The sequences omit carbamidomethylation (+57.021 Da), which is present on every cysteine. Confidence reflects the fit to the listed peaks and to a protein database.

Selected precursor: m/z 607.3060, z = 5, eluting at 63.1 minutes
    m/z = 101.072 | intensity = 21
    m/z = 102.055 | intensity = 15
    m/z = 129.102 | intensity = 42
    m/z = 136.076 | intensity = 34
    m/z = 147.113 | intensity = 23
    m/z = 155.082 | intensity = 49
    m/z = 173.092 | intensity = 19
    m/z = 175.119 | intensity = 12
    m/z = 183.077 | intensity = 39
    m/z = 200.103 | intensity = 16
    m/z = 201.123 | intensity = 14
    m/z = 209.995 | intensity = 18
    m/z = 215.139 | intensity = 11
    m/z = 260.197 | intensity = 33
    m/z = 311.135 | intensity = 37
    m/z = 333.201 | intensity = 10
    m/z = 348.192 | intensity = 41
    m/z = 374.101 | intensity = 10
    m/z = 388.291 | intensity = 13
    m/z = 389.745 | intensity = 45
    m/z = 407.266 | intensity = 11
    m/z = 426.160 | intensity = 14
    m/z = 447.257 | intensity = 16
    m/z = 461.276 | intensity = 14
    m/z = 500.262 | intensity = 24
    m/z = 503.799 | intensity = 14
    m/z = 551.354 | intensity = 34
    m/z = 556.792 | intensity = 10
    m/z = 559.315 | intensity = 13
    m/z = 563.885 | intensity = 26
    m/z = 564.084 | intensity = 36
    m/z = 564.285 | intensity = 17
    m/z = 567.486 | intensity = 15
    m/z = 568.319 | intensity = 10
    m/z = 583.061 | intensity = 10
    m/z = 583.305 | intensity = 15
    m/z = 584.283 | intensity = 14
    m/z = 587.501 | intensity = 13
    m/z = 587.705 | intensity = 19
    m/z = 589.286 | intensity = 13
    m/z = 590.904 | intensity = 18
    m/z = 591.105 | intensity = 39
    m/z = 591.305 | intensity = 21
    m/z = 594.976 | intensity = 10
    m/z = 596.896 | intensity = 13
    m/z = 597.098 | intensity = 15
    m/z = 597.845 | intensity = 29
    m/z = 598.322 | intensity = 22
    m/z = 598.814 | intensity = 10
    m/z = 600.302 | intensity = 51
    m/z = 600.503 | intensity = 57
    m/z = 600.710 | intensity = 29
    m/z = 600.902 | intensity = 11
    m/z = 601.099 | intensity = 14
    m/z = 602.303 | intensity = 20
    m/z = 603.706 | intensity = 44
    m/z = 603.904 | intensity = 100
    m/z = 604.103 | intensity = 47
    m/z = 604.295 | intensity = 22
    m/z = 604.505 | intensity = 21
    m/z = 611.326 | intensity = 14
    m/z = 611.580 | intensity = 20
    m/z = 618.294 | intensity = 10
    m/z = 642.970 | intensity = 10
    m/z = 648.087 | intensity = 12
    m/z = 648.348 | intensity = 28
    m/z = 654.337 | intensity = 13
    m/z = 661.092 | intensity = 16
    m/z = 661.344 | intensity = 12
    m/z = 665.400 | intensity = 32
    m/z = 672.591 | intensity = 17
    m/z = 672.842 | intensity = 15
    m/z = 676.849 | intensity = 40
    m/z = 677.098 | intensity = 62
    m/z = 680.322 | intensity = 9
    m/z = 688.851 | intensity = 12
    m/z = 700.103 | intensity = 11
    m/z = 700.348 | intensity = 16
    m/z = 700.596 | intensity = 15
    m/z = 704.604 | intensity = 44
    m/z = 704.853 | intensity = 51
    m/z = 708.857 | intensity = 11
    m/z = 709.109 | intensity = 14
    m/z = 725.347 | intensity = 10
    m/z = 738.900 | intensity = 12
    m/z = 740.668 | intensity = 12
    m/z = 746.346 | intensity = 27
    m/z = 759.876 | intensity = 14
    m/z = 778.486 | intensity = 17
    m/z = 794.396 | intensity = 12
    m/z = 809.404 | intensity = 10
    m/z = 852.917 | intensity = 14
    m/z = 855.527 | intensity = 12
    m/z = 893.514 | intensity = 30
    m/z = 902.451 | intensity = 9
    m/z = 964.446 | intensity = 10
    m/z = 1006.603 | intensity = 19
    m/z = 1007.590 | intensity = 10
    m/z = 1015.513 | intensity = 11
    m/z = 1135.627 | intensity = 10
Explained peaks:
imm(Q)	101.072
a1+	102.055
y1-H2O+	129.102
imm(Y)	136.076
y1+	147.113
a2+	173.092
b2-H2O+	183.077
y2+	260.197
b3-H2O+	311.135
y5++	333.201
y3+	388.291
y6++	389.745
b4-H2O+	426.160
y7++	447.257
y8++	503.799
y4+	551.354
y9-H2O++	559.315
y9++	568.319
p-H2O^5	603.706
p-NH3^5	603.904
p-NH3^5 M+1	604.103
y5+	665.400
y12++	738.900
y6+	778.486
y7+	893.514
y8+	1006.603
y9+	1135.627
Rank 1: EAQDM(ox)LNHSEKEKNNLEIDLNYKLK 90%
PTMs: oxidation on M5 | Elemental formula: C129H210N36O46S | Precursor mass error: +0.5 ppm | Bonds covered: 10 of 24 | Protein match: Rho-associated protein kinase 1 (ROCK1, Q13464) | Location: 654-678 | Protein's organism: Homo sapiens | Precursor neutral mass: 3031.494 Da

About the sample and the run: Taxon: Homo sapiens. Recorded for this sample: material: cultured breast cancer cells; fraction: 01. The protein sample was treated with trypsin for digestion. MS2 fragmentation method: HCD.